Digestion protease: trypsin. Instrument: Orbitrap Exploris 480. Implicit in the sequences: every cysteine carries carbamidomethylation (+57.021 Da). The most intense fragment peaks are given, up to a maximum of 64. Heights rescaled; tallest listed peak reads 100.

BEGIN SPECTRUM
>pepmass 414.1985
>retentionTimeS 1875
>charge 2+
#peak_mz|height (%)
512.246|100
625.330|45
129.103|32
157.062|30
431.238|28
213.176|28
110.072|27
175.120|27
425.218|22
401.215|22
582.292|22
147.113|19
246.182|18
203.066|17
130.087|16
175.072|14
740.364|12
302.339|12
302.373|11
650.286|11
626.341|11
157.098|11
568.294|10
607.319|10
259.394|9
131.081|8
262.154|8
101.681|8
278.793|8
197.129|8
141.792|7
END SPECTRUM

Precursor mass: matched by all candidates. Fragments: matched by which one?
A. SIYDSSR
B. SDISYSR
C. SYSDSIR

(B)

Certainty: confident
Ions assigned: 175.120 (y1 +R) | 262.154 (y2 +S) | 425.218 (y3 +Y) | 512.246 (y4 +S) | 625.330 (y5 +I) | 740.364 (y6 +D) | 203.066 (b2 +SD) | 607.319 (y5-H2O) | 175.072 (a2)